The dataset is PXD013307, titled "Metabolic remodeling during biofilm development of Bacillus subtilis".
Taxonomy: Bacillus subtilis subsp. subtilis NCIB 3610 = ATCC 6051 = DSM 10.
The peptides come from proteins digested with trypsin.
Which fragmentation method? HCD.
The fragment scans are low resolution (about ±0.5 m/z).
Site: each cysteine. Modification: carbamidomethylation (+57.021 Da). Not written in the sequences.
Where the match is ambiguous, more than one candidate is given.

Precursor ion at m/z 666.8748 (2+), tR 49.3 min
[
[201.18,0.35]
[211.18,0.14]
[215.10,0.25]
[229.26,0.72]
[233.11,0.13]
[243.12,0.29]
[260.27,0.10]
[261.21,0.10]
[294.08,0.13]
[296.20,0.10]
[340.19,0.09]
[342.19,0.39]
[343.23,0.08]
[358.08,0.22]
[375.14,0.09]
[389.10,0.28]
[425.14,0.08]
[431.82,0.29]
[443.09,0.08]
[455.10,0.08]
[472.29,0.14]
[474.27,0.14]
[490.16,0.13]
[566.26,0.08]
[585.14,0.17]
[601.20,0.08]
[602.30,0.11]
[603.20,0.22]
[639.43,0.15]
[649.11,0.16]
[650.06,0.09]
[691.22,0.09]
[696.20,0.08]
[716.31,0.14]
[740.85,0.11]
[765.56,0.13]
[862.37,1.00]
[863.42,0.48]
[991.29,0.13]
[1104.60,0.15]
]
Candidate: IDLEPYQTLLK
Confidence: 99%
Next best: none found
Modifications: none; Formula: C62H101N13O19; Mass error: +1.0 ppm; Intensity explained: 59%; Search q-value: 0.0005; Protein: Membrane protein YneK (yneK, P45711); Precursor neutral mass: 1331.735 Da; Order not shown by the fragments: I1-D2, T8-L9, L10-K11
Interpreted peaks:
[
[201.18,0.35] a2
[211.18,0.14] b2-H2O
[215.10,0.25] ?
[229.26,0.72] b2
[233.11,0.13] ?
[243.12,0.29] y2-NH3
[260.27,0.10] y2
[261.21,0.10] ?
[294.08,0.13] ?
[296.20,0.10] ?
[340.19,0.09] ?
[342.19,0.39] b3
[343.23,0.08] ?
[358.08,0.22] ?
[375.14,0.09] ?
[389.10,0.28] ?
[425.14,0.08] ?
[431.82,0.29] y7 2+
[443.09,0.08] a4
[455.10,0.08] ?
[472.29,0.14] ?
[474.27,0.14] y4
[490.16,0.13] ?
[566.26,0.08] ?
[585.14,0.17] ?
[601.20,0.08] y10-H2O 2+
[602.30,0.11] y5
[603.20,0.22] ?
[639.43,0.15] ?
[649.11,0.16] ?
[650.06,0.09] ?
[691.22,0.09] ?
[696.20,0.08] ?
[716.31,0.14] ?
[740.85,0.11] ?
[765.56,0.13] y6
[862.37,1.00] y7
[863.42,0.48] y7 13C
[991.29,0.13] y8
[1104.60,0.15] y9
]